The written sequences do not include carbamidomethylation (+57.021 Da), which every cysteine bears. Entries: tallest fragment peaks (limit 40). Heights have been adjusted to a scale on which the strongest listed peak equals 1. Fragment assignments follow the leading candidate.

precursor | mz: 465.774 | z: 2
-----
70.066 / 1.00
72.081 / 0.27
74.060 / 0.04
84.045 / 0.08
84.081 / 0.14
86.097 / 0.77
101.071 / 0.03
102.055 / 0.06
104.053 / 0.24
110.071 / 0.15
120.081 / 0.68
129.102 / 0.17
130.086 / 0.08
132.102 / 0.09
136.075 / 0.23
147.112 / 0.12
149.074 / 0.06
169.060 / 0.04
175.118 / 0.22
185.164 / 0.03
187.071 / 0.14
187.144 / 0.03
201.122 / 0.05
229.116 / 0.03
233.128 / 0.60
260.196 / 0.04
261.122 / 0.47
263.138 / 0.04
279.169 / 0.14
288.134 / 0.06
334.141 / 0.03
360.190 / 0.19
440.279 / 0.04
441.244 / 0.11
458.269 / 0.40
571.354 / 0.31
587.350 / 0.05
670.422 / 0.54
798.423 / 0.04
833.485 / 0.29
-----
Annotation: {"y1": 175.118, "y4": 458.269, "y5": 571.354, "y6": 670.422, "y7": 833.485, "b2": 261.122, "b3": 360.190, "y4-NH3": 441.244, "a2": 233.128, "int YV": 263.138, "imm. P": 70.066, "imm. V": 72.081, "imm. L/I": 86.097, "imm. Y": 136.075}
Potential peptides:
1. PYVLPSVR 85%
2. M(+15.99)LVIDPVK 10%
Different peptides fit this precursor.
Molecular formula: C44H71N11O11
Matched intensity: 67%
Bond coverage: 5 of 7
Order not fixed by the main ion series: P5-V7

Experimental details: Species of origin: Mus musculus. Conditions of this sample: material: whole brain; genotype: microglia-specific Grb2 knockout (Cx3cr1-Cre Grb2 fl/fl); health: hydrocephalus. Digestion protease: trypsin. Run on Q Exactive Plus, fragmented with HCD.